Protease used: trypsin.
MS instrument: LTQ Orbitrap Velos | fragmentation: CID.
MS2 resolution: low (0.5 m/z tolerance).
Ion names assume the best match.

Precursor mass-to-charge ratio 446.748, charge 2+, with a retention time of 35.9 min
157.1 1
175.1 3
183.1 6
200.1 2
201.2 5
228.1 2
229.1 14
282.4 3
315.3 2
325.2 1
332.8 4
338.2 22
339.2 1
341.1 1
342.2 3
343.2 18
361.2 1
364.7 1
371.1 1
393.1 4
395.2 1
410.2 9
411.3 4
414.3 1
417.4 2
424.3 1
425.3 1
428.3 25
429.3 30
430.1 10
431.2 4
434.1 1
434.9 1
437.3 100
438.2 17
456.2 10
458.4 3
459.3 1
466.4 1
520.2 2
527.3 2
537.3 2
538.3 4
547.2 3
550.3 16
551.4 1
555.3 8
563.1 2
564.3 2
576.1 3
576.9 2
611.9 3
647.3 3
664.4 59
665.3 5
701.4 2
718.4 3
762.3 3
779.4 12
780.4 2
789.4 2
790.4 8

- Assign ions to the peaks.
  175.1: y1
201.2: a2
229.1: b2
332.8: y5²⁺
338.2: y2
343.2: b3
428.3: a4
437.3: y3
456.2: b4
537.3: b5-H2O
538.3: b5-NH3
550.3: y4
551.4: y4 13C
555.3: b5
647.3: y5-NH3
664.4: y5
665.3: y5 13C
718.4: b6
762.3: y6-NH3
779.4: y6
780.4: y6 13C

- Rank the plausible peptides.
  LDNIVYR
Estimated probability: 99%

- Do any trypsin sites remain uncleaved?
  There are none.